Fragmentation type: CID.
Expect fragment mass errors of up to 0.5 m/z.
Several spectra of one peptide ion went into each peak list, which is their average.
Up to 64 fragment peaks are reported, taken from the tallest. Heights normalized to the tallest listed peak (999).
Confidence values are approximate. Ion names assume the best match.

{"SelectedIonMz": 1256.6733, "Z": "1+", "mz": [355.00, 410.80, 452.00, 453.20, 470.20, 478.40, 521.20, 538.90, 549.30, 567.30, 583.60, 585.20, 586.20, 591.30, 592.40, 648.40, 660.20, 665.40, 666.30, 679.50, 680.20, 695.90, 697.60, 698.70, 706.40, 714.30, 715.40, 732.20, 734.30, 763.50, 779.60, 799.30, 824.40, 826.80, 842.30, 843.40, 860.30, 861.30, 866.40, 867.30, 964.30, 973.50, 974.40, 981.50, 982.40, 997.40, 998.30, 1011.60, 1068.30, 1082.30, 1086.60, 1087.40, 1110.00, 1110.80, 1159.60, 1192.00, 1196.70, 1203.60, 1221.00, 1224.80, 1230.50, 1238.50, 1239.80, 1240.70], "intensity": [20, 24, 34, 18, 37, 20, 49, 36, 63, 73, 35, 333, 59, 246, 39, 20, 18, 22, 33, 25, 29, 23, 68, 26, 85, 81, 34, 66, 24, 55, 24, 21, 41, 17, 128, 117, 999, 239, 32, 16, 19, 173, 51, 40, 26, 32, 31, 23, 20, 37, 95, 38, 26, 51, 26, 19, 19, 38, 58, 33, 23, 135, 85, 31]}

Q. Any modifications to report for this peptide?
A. No reportable modification.

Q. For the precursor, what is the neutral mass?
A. It is 1255.666 Da, since (m/z − 1.00728) × 1 gives that value.

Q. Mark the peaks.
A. 591.30 [y5], 706.40 [y6], 860.30 [y8], 973.50 [y9], 1086.60 [y10], 842.30 [y8-18], 648.40 [b7-18], 592.40 [y5 isotope], 861.30 [y8 isotope], 974.40 [y9 isotope], 1087.40 [y10 isotope]

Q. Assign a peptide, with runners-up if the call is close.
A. AVLLPGDLSDEK - confident, 99%